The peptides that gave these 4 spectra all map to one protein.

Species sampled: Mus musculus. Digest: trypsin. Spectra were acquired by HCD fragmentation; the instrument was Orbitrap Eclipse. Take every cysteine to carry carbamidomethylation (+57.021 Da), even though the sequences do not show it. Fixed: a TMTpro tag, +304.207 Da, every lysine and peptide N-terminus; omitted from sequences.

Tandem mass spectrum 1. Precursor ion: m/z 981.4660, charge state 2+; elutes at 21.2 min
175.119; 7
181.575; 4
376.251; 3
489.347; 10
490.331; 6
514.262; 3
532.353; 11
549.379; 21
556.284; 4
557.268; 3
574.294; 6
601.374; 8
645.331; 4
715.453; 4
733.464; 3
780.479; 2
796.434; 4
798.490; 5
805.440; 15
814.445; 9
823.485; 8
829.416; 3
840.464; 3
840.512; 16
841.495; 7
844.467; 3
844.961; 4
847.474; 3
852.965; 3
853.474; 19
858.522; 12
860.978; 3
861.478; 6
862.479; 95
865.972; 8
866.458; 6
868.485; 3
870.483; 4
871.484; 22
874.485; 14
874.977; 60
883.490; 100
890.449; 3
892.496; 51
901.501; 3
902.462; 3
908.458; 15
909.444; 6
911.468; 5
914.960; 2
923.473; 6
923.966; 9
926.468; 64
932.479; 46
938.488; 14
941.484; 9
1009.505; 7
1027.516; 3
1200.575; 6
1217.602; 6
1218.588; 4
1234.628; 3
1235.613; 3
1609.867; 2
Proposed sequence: ARS[Phospho]RT[Phospho]PPSAPSQSR - near certain, 99%
Identified fragments: 175.119: y1 +R, 574.294: y5, 645.331: y6 +A, 829.416: y8 +PS, 926.468: y9 +P, 376.251: b1 +A, 532.353: b2 +R, 556.284: y5-H2O, 557.268: y5-NH3, 908.458: y9-H2O, 909.444: y9-NH3, 1009.505: y10-H3PO4, 601.374: b3-H3PO4, 938.488: b5-H3PO4, 932.479: p-H3PO4 2+

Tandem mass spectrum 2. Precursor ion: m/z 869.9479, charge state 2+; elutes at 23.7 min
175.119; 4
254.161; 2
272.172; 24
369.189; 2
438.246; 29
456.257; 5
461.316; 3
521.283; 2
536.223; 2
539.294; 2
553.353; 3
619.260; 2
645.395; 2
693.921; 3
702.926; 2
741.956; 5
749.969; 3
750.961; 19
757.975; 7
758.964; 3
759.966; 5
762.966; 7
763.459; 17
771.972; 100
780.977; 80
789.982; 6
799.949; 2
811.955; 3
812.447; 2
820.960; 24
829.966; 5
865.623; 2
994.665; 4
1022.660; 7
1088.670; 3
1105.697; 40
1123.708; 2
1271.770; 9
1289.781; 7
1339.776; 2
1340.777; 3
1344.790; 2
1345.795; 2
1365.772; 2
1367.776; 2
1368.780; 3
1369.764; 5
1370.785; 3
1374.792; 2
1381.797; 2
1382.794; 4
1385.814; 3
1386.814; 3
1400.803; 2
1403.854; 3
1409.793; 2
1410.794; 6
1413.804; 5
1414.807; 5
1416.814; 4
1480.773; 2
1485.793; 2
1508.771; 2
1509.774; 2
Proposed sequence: RKET[Phospho]PS[Phospho]PR - near certain, 99%
Identified fragments: 175.119: y1 +R, 272.172: y2 +P, 536.223: y4 +PS[Phospho], 461.316: b1 +R, 1022.660: b3 +KE, 254.161: y2-H2O, 438.246: y4-H3PO4, 619.260: y5-H3PO4, 1105.697: b4-H3PO4, 553.353: b4-H3PO4 2+, 865.623: a2, 994.665: a3, 820.960: p-H3PO4 2+

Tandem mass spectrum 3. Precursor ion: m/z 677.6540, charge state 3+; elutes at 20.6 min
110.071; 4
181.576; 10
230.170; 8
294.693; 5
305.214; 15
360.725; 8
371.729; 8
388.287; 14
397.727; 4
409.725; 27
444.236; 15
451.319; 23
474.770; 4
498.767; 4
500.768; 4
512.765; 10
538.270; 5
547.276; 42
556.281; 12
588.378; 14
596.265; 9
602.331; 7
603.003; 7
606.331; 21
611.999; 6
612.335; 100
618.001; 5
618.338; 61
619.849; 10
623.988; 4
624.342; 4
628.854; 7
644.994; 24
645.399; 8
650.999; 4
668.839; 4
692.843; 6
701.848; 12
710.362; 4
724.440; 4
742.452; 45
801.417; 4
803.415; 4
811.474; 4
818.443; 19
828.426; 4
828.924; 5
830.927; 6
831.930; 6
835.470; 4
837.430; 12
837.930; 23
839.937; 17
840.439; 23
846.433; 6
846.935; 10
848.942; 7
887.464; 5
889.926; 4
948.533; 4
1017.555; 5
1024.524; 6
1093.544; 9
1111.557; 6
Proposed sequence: GQRGDS[Phospho]HS[Phospho]PGHK - near certain, 99%
Identified fragments: 451.319: y1 +K, 588.378: y2 +H, 294.693: y2 2+, 645.399: y3 +G, 742.452: y4 +P, 371.729: y4 2+, 818.443: b5, 409.725: b5 2+, 724.440: y4-H2O, 811.474: y5-H3PO4, 948.533: y6-H3PO4, 474.770: y6-H3PO4 2+, 801.417: b5-NH3, 887.464: b6-H3PO4, 444.236: b6-H3PO4 2+, 1024.524: b7-H3PO4, 512.765: b7-H3PO4 2+, 596.265: b8-H3PO4 2+, 644.994: p-H3PO4 3+, 110.071: H immonium, 305.214: whole tag

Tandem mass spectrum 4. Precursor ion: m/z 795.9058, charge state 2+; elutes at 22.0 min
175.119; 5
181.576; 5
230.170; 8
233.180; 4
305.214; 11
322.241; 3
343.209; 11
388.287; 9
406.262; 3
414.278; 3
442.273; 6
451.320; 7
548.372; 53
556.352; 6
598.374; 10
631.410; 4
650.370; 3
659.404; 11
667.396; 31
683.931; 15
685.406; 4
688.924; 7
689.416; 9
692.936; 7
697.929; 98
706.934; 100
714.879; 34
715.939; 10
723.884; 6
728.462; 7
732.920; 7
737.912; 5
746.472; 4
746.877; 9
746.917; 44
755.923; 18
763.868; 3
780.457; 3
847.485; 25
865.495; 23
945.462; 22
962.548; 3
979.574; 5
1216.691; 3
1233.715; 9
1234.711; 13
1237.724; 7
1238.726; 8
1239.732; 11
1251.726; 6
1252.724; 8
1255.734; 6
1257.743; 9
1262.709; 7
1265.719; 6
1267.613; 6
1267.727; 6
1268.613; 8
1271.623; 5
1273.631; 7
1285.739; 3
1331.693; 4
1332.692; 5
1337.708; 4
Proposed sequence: HRS[Phospho]PT[Phospho]PK - near certain, 99%
Identified fragments: 451.320: y1 +K, 548.372: y2 +P, 442.273: b1 +H, 598.374: b2 +R, 631.410: y3-H3PO4, 728.462: y4-H3PO4, 667.396: b3-H3PO4, 945.462: b5-H3PO4, 414.278: a1, 746.917: p-H3PO4 2+, 305.214: whole tag

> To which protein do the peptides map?
Serine/arginine repetitive matrix protein 2 (Srrm2, Q8BTI8).